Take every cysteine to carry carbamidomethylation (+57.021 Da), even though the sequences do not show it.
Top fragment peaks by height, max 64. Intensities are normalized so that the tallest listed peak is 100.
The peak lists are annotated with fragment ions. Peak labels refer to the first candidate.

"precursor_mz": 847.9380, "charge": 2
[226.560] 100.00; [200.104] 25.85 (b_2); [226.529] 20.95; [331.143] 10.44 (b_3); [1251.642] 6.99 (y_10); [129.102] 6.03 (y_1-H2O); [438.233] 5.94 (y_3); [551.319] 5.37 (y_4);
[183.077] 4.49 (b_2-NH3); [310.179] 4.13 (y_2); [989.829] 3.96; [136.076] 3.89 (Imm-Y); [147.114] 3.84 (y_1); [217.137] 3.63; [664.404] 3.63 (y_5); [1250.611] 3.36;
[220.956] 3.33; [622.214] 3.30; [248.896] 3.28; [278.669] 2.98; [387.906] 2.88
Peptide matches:
  AQMLSELEEIIQYK (0.99)
Mods: none
Chemical formula: C75H123N17O25S
Bonds covered: 8 of 13
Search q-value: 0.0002
Observed mass: 1693.861 Da
Order not fixed by the main ion series: A1-Q2, S5-E9

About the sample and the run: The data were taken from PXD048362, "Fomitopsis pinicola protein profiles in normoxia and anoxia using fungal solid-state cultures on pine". The biological source of the sample is Fomitopsis pinicola. Proteolytic enzyme: trypsin. Instrument of acquisition: Orbitrap Exploris 480.